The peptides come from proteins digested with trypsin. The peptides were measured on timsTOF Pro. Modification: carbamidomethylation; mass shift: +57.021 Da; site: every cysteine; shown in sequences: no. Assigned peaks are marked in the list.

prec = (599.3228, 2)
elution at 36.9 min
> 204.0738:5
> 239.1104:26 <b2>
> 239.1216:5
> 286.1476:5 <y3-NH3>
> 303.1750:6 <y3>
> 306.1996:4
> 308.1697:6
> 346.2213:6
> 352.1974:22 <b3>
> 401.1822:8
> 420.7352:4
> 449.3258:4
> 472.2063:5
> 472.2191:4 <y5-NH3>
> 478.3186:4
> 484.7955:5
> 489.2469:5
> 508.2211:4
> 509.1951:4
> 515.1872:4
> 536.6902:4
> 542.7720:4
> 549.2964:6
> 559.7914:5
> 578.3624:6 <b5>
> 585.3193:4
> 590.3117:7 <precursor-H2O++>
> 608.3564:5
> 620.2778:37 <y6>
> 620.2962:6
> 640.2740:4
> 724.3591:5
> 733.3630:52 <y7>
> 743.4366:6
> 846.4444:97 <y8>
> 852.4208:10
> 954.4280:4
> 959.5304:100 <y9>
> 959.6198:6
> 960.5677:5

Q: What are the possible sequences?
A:
1. THLLLMADGAR, probability 0.99

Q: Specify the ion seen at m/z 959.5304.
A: For m/z 959.5304, the assignment is y9: the last 9 residues (LLLMADGAR), charge 1+.

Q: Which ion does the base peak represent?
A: mz=959.5304; ion=y9; description=the last 9 residues (LLLMADGAR), charge 1+

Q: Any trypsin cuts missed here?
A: Missed sites: 0.

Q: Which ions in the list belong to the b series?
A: b2, b3 and b5.